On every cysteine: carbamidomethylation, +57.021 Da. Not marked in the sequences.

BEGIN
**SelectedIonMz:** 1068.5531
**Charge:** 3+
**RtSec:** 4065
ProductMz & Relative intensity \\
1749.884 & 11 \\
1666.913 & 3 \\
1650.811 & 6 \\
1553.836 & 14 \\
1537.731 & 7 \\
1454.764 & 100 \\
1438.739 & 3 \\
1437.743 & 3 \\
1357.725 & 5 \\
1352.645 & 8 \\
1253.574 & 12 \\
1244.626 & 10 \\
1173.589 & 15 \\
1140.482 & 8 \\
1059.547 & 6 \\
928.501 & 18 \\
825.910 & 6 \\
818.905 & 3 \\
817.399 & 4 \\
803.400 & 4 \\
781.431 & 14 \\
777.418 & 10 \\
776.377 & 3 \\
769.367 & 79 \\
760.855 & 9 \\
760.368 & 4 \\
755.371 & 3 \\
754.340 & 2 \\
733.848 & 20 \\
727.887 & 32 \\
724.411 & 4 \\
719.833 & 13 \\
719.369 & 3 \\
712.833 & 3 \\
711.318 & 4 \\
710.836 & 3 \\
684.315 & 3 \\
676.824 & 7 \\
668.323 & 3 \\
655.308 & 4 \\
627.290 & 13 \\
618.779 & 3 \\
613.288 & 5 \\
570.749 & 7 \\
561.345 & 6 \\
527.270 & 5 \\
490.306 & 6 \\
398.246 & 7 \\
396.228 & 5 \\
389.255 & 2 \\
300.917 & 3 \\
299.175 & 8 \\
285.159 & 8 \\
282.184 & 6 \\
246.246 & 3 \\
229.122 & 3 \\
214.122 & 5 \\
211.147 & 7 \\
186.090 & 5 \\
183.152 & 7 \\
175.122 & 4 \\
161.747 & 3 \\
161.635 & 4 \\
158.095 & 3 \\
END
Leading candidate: VEGMEAHGNSQIVNAIVPLANMFGYATTLR
Conf.: secure
Calculated mass: 3202.5903 Da | Share of listed intensity explained: 88% | Bond coverage: 18 of 29 | Measured neutral mass: 3202.637 Da
Interpreted peaks:
y1: 175.122
y3: 389.255
y4: 490.306
y5: 561.345
y6: 724.411
y7: 781.431
y8: 928.501
y9: 1059.547
y10: 1173.589
y11: 1244.626
y13: 1454.764
y13++: 727.887
y14: 1553.836
y14++: 777.418
y15: 1666.913
b2: 229.122
b11: 1140.482
b11++: 570.749
b12: 1253.574
b12++: 627.290
b13: 1352.645
b13++: 676.824
b14++: 733.848
b15: 1537.731
b15++: 769.367
b16: 1650.811
b16++: 825.910
b17: 1749.884
y1-NH3: 158.095
y13-NH3: 1437.743
y13-NH3++: 719.369
b12-NH3++: 618.779
b15-H2O++: 760.368
b15-NH3++: 760.855
b16-NH3++: 817.399
internal PL-CO: 183.152
internal NA: 186.090
internal PL: 211.147
internal VN: 214.122
internal PLA: 282.184
internal VNA: 285.159
internal NAI: 299.175
internal PLAN: 396.228
internal IVNA: 398.246
internal PLANM: 527.270
y13-NH3 isotope: 1438.739

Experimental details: Sample details: material: bacterial cells; medium: meat simulation medium; time: exponential growth phase. Enzyme used for proteolysis: trypsin. The fragmentation method was HCD, and the measurements were made on Q Exactive HF-X.